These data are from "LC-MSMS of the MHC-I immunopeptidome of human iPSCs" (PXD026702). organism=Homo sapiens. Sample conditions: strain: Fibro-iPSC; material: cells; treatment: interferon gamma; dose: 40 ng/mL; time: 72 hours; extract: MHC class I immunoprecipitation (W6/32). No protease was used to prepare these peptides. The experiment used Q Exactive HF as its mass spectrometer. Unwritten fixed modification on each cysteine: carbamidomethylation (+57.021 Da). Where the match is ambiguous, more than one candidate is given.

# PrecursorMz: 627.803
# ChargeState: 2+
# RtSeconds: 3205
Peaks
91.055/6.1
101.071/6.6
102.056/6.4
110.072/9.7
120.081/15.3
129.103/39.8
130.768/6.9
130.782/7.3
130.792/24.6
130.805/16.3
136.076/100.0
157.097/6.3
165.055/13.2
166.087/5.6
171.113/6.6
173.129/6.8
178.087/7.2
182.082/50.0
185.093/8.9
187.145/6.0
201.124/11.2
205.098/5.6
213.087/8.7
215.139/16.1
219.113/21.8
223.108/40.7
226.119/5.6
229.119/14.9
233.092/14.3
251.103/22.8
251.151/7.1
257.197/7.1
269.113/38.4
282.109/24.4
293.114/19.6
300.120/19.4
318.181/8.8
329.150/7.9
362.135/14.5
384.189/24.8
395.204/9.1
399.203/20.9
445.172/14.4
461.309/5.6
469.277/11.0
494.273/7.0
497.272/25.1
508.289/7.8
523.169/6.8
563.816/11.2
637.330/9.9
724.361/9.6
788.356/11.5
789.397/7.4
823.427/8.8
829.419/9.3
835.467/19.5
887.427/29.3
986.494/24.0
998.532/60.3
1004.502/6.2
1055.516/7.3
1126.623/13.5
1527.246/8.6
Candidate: YSELASHVVSY, near certain
Modified residues: none; Calculated mass: 1253.5928 Da; Share of listed intensity explained: 37%; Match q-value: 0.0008; Taxon: Homo sapiens; Order not shown by the fragments: Y1-S2, E3-H7
Labelled peaks:
  182.08 y1
  269.11 y2
  1004.50 y9
  251.10 b2
  788.36 b7
  887.43 b8
  986.49 b9
  233.09 b2-H2O
  362.14 b3-H2O
  1055.52 b10-H2O
  223.11 a2
  395.20 int ASHV
  102.06 imm. E
  110.07 imm. H
  136.08 imm. Y